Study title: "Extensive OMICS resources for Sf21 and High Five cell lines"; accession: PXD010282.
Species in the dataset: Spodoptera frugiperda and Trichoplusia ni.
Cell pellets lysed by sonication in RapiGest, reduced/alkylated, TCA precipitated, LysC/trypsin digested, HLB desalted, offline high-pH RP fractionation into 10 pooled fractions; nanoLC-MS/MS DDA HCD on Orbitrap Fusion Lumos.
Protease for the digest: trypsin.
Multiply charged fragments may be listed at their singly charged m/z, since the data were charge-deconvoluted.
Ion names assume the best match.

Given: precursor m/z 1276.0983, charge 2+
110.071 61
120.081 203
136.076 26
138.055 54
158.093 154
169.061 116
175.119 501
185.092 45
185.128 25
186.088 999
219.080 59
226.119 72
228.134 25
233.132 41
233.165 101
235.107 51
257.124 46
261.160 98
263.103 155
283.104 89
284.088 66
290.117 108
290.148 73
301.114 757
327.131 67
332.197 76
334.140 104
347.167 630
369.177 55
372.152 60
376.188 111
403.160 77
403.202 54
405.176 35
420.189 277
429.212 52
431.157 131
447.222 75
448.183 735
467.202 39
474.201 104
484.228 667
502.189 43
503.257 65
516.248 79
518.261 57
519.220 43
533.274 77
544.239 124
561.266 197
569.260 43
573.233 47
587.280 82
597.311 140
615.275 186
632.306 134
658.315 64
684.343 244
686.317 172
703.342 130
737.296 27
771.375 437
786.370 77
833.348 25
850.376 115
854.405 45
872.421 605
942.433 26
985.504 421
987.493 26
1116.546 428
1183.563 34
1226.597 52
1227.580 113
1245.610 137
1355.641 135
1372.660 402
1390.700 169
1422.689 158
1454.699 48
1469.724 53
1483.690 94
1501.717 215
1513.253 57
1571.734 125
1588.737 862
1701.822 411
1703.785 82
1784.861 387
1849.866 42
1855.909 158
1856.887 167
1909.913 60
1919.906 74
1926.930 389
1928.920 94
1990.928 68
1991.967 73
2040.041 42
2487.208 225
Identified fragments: 110.07 (immonium H), 120.08 (immonium F), 158.09 (a2), 169.06 (b2-NH3), 175.12 (y1), 185.13 (internal IA), 186.09 (b2), 219.08 (internal AM(+15.99)), 233.17 (internal FI-CO), 235.11 (internal DF-CO), 257.12 (internal QQ), 261.16 (internal FI), 263.10 (internal DF), 283.10 (b3-H2O), 284.09 (b3-NH3), 290.12 (internal AAM(+15.99)), 290.15 (y2), 301.11 (b3), 332.20 (internal FIA), 334.14 (internal ADF), 347.17 (y3), 376.19 (internal DFI), 403.20 (internal IAAM(+15.99)), 420.19 (a4), 431.16 (b4-NH3), 447.22 (internal ADFI), 448.18 (b4), 467.20 (y4-NH3), 484.23 (y4), 533.27 (a5), 544.24 (b5-NH3), 561.27 (b5), 597.31 (y5), 615.28 (b6-NH3), 632.31 (b6), 684.34 (y6), 686.32 (b7-NH3), 703.34 (b7), 771.38 (y7), 833.35 (b8-NH3), 850.38 (b8), 854.41 (y8-H2O), 872.42 (y8), 985.50 (y9), 1116.55 (y10), 1183.56 (y21²⁺), 1226.60 (y11-H2O), 1227.58 (y11-NH3), 1355.64 (y12-NH3), 1372.66 (y12), 1483.69 (y13-H2O), 1501.72 (y13), 1588.74 (y14), 1701.82 (y15), 1784.86 (y16-CH4SO), 1855.91 (y17-CH4SO), 1919.91 (y17), 1926.93 (y18-CH4SO), 1990.93 (y18)
Putative peptide: NADFIAAM(+15.99)LSEQQMLTSSIHGDR
Est. probability: 99%
Modified residues: oxidation on M8
Chemical formula: C106H171N31O38S2
Calculated mass: 2550.1843 Da
Precursor mass error: -0.9 ppm
Explained intensity: 82%
Bonds covered: 20 of 22
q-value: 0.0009
Stretches of unproven order: N1-A2